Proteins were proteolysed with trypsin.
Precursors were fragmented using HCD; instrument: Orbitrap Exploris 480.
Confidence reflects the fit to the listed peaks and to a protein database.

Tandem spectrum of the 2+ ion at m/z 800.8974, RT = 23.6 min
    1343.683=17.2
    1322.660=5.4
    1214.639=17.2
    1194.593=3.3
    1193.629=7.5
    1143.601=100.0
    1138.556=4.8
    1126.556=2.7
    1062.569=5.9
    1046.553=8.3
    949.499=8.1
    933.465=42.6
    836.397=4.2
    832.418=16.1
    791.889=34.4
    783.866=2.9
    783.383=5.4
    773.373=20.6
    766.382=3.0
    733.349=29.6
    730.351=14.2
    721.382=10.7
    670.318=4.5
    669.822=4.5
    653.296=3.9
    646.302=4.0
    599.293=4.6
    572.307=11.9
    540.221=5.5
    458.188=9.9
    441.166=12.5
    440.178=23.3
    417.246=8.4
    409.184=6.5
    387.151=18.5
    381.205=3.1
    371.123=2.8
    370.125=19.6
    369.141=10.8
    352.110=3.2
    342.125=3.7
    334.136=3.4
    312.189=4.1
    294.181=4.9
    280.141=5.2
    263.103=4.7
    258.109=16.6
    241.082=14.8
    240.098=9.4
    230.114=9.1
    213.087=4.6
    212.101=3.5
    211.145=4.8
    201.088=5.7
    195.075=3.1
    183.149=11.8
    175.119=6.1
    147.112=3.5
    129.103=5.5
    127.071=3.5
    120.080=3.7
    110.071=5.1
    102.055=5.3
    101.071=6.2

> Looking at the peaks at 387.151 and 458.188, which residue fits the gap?
Difference 71.037, in line with alanine (A) (residue mass 71.037).

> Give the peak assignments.
101.071: a1
102.055: imm(E)
175.119: y1
183.149: int. PI-CO
201.088: int. EA
211.145: int. PI
230.114: a2
240.098: b2-H2O
241.082: b2-NH3
258.109: b2
369.141: b3-H2O
370.125: b3-NH3
387.151: b3
417.246: y3
440.178: b4-H2O
441.166: b4-NH3
458.188: b4
572.307: y10²⁺
733.349: y6
791.889: prec-H2O²⁺
832.418: y7
933.465: y8
1046.553: y9
1143.601: y10
1214.639: y11
1343.683: y12

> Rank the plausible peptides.
- QEEAPITVSNDIER [99%]

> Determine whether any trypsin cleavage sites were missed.
The peptide contains none.

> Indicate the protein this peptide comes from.
Alpha amylase catalytic region (Celly_2424, F0RHH5, Cellulophaga lytica), residues 27 to 40.